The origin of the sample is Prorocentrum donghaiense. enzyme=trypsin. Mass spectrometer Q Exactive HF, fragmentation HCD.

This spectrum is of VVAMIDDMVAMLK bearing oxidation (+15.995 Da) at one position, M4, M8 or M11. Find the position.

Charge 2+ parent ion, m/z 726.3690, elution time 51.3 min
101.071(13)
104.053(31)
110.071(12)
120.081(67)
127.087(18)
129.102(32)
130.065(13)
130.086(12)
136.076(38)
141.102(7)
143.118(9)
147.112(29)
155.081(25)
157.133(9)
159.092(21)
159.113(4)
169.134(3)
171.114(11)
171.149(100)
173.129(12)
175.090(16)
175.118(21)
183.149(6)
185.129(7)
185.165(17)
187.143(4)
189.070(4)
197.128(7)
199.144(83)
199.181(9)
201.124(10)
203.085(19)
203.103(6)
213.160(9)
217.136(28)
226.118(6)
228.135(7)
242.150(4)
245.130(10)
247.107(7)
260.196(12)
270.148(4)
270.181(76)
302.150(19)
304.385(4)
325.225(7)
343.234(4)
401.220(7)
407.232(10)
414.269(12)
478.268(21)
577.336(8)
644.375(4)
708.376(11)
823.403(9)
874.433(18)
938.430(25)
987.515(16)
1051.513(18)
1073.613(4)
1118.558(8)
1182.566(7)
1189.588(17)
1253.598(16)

The site is M11, and the peptide is written VVAMIDDMVAM(+15.99)LK. The evidence from y3 at 407.232, y4 at 478.268 and y5 at 577.336 fits M11 and not M8. With the modification on M11 there is a fit to y4 at 478.268, y8 at 938.430 and y9 at 1051.513; with it on M4 there is not.

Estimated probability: 99%
Peak annotations:
ion	m/z
a2	171.15
b2	199.14
b3	270.18
y1-H2O	129.10
imm. M	104.05
y1	147.11
internal-MI-CO	217.14
y8	938.43
y4	478.27
internal-VAM	302.15
internal-AM	203.09
y8-CH4SO	874.43
y9	1051.51
y11-CH4SO	1189.59
y11	1253.60
internal-AM-CO	175.09
y9-CH4SO	987.52
y4-CH4SO	414.27
y2	260.20
y1-NH3	130.09
internal-VA	171.11
y6	708.38
y3	407.23
internal-MI	245.13
internal-VA-CO	143.12
y7	823.40
y5	577.34
y10-CH4SO	1118.56
b4	401.22
y6-CH4SO	644.38
y3-CH4SO	343.23